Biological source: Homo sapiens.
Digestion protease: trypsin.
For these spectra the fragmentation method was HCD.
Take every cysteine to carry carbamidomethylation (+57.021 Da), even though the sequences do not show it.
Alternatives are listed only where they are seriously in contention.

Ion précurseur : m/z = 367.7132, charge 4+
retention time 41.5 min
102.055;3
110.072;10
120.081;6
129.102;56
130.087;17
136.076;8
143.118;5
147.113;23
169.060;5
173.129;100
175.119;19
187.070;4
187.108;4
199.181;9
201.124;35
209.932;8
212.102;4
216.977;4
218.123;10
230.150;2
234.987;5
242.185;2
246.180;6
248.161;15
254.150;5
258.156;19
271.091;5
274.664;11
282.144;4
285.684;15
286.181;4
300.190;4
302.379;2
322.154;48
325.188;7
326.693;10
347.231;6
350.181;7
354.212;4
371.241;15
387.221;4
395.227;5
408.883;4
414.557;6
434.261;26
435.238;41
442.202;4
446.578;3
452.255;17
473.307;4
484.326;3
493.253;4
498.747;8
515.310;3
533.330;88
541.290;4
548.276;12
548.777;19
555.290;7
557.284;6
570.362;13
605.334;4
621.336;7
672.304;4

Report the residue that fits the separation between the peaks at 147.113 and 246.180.
Delta = 99.067; match: valine (V) (residue mass 99.068).

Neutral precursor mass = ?
1466.824 Da [(m/z − 1.00728) × 4].

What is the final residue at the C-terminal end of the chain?
Residue: lysine (K).

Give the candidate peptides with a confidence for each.
ILKQYDHPNIVK
Assignment confidence: high

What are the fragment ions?
110.072 -> immonium H; 129.102 -> y1-H2O; 130.087 -> y1-NH3; 136.076 -> immonium Y; 147.113 -> y1; 199.181 -> a2; 246.180 -> y2; 285.684 -> y5++; 325.188 -> internal PNI; 354.212 -> y6++; 414.557 -> y10+++; 452.255 -> y11+++; 473.307 -> y4; 493.253 -> y8++; 548.276 -> y9-H2O++; 548.777 -> y9-NH3++; 555.290 -> b9++; 557.284 -> y9++; 570.362 -> y5; 621.336 -> y10++

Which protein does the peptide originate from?
Tyrosine-protein kinase Fer (FER, P16591), residues 611 to 622.